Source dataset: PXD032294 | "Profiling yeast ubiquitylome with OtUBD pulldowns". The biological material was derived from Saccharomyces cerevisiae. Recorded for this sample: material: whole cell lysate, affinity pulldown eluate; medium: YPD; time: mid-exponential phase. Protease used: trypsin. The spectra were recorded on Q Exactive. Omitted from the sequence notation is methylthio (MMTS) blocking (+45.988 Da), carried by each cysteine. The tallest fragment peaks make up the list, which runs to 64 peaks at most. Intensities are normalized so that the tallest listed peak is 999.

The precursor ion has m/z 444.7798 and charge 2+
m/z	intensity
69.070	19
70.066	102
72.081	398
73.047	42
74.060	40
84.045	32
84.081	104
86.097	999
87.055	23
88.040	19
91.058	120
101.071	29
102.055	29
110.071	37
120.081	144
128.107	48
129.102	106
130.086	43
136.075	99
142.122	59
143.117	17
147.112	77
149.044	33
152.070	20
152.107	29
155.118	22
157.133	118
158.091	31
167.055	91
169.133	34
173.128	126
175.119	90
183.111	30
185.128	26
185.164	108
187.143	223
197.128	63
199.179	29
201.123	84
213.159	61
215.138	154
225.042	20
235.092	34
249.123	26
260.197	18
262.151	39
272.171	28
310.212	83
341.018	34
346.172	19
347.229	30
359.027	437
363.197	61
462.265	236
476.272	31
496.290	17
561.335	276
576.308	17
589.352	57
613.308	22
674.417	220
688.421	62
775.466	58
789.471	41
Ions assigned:
y1 +R: 175.119
y2 +S: 262.151
y3 +T: 363.197
y4 +V: 462.265
y5 +V: 561.335
y6 +I: 674.417
y7 +T: 775.466
b2 +LT: 215.138
y1-NH3: 158.091
y3-NH3: 346.172
b2-H2O: 197.128
b3-H2O: 310.212
a2: 187.143
VT-CO internal: 173.128
VT-H2O internal: 183.111
IV-CO internal: 185.164
VT internal: 201.123
IV internal: 213.159
immonium V: 72.081
immonium T: 74.060
immonium L/I: 86.097
Suggested sequence: LTIVVTSR
How sure: 99%
Molecular formula: C39H73N11O12 | Mass error: +1.2 ppm | Bond coverage: 7 of 7 | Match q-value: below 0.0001 | Species: Saccharomyces cerevisiae | Precursor neutral mass: 887.545 Da